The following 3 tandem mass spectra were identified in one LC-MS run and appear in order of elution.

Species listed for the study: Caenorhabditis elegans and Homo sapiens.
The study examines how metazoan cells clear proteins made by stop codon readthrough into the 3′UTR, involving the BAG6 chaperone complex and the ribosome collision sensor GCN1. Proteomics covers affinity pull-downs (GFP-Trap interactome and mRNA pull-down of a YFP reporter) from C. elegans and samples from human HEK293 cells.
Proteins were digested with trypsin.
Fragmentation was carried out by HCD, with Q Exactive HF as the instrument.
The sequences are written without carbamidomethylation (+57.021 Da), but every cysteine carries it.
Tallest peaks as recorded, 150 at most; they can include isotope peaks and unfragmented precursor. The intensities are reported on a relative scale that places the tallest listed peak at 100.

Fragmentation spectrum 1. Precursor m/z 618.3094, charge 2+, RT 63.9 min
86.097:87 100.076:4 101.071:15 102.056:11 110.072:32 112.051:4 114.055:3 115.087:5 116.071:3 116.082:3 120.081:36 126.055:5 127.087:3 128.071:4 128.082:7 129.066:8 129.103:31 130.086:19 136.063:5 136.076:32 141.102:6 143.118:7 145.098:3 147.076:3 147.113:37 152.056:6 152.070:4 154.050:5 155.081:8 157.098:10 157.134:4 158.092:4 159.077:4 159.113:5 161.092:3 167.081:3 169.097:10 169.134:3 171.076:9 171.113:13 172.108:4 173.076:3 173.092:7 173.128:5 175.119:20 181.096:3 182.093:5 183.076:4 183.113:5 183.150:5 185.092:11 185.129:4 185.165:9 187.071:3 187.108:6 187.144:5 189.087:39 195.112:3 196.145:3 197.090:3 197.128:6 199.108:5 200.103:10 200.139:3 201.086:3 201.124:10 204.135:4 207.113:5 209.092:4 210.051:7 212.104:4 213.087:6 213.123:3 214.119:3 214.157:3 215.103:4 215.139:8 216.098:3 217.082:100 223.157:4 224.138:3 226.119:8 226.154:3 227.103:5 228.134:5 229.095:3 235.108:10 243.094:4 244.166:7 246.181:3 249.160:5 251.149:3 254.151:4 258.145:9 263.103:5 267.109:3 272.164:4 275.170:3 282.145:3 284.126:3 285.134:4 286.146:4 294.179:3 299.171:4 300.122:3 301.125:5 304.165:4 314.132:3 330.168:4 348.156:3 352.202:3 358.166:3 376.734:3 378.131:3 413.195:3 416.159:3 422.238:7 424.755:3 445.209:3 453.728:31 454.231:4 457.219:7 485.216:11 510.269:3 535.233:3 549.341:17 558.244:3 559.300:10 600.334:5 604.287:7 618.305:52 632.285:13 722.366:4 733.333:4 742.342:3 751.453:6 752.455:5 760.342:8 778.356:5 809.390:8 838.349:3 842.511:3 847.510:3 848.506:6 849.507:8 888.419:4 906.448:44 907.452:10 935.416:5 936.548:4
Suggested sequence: SEIPSYHFQK
Estimated confidence: 99%
Alternative assignments: none
Fragment matches: y1 +K 147.113, y2 +Q 275.170, y3 +F 422.238, y4 +H 559.300, y5 +Y 722.366, y6 +S 809.390, y7 +P 906.448, y7^2+ 453.728, y8^2+ +I 510.269, b2 +SE 217.082, b3 +I 330.168, y1-18 129.103, y1-17 130.086, y2-17 258.145, a2 189.087, precursor^2+ 618.305, int(PS-28) 157.098, int(PS-18) 167.081, int(PS) 185.092, int(HF) 285.134, int(PSY) 348.156, int(HFQ) 413.195, int(PSYH) 485.216, int(SYHF) 535.233, int(PSYHF) 632.285, int(PSYHFQ) 760.342, imm L/I 86.097, imm Q 101.071, imm E 102.056, imm H 110.072, imm F 120.081, imm Y 136.076, y7^2+ isotope 454.231, y7 isotope 907.452

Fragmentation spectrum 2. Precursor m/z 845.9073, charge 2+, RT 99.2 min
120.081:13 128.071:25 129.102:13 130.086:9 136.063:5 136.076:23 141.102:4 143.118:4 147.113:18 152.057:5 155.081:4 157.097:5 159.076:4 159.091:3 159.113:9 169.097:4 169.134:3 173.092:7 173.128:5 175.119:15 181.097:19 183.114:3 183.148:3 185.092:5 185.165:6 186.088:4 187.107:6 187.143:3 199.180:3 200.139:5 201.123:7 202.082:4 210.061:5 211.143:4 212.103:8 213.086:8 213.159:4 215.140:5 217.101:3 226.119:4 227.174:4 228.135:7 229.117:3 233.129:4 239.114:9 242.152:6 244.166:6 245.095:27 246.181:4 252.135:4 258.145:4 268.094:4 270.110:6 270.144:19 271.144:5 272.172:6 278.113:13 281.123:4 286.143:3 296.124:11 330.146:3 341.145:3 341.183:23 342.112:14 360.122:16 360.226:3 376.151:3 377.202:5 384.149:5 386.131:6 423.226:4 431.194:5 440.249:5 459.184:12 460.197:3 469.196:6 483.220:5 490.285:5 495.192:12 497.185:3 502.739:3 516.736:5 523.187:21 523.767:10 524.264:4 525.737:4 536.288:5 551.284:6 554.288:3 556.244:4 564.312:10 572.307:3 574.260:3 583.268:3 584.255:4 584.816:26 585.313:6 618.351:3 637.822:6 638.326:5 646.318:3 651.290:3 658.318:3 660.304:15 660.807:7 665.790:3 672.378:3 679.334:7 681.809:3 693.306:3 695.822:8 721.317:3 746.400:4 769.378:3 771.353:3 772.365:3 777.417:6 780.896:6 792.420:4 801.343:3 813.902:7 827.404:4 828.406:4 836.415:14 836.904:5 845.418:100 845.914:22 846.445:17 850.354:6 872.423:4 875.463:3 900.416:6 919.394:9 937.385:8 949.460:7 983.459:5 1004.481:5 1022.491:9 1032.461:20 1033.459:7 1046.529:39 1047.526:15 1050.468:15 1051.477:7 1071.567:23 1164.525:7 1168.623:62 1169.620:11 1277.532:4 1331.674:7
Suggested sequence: M[+15.9949]PDYPPEVQQLTEK
Estimated confidence: 99%
Alternative assignments: none
Fragment matches: y1 +K 147.113, y3 +TE 377.202, y4 +L 490.285, y5 +Q 618.351, y6 +Q 746.400, y9 +PEV 1071.567, y9^2+ 536.288, y10 +P 1168.623, y10^2+ 584.816, y11 +Y 1331.674, b2 +M[+15.9949]P 245.095, b3 +D 360.122, b4 +Y 523.187, y1-18 129.102, y1-17 130.086, y2-18 258.145, b2-64 181.097, b3-64 296.124, b3-18 342.112, b4-64 459.184, b5-64 556.244, a2 217.101, a4 495.192, precursor-64^2+ 813.902, precursor-18^2+ 836.904, int(PDY) 376.151, int(PPEV) 423.226, int(PPEVQ) 551.284, imm Y 136.076, y10^2+ isotope 585.313, y10 isotope 1169.620

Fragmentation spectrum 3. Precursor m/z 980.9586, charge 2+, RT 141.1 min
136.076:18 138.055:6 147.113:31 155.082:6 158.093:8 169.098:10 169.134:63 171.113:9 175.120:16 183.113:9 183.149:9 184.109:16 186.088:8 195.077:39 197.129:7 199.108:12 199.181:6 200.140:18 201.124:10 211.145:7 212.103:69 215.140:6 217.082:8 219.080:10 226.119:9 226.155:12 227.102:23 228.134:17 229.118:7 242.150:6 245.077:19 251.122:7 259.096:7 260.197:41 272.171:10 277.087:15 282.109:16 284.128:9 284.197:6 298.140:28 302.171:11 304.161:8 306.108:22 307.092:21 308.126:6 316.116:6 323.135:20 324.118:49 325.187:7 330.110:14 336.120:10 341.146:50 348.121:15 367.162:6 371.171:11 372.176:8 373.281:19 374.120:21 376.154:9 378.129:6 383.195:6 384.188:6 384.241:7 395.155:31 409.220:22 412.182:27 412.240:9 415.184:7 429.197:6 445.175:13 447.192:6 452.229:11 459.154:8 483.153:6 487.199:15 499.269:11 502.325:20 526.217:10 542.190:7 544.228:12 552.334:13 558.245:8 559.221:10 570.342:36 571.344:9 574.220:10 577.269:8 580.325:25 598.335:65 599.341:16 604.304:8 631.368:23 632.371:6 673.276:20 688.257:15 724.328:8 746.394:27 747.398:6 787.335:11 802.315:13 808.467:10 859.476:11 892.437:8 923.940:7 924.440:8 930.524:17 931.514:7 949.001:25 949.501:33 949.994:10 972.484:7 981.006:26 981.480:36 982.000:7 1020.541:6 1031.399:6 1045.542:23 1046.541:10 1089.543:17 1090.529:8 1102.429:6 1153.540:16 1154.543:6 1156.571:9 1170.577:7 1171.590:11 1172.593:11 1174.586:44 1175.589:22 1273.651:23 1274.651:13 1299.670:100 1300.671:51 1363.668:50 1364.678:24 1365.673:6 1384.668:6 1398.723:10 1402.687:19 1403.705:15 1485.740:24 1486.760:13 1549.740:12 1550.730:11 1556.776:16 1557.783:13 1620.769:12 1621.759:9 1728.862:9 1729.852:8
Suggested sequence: NPEAM[+15.9949]EVEDAIDEEILK
Estimated confidence: 99%
Alternative assignments: none
Fragment matches: y1 +K 147.113, y2 +L 260.197, y3 +I 373.281, y4 +E 502.325, y5 +E 631.368, y6 +D 746.394, y7 +I 859.476, y8 +A 930.524, y9 +D 1045.542, y10 +E 1174.586, y11 +V 1273.651, y12 +E 1402.687, y13 +M[+15.9949] 1549.740, y14 +A 1620.769, y16^2+ +PE 923.940, b2 +NP 212.103, b3 +E 341.146, b4 +A 412.182, b5 +M[+15.9949] 559.221, b6 +E 688.257, b7 +V 787.335, b9 +ED 1031.399, b10 +A 1102.429, y10-18 1156.571, y13-64 1485.740, y14-64 1556.776, b2-17 195.077, b3-18 323.135, b3-17 324.118, b4-17 395.155, b5-17 542.190, a2 184.109, a4 384.188, int(PEA) 298.140, int(EDA) 316.116, int(EAM[+15.9949]-18) 330.110, int(EAM[+15.9949]) 348.121, int(EEI) 372.176, int(DEE) 374.120, int(M[+15.9949]EV) 376.154, int(VEDA) 415.184, int(EDAI) 429.197, int(PEAM[+15.9949]) 445.175, int(AM[+15.9949]EV) 447.192, int(PEAM[+15.9949]E) 574.220, y5 isotope 632.371, y6 isotope 747.398, y16^2+ isotope 924.440, y9 isotope 1046.541, y10 isotope 1175.589, y11 isotope 1274.651, y14-64 isotope 1557.783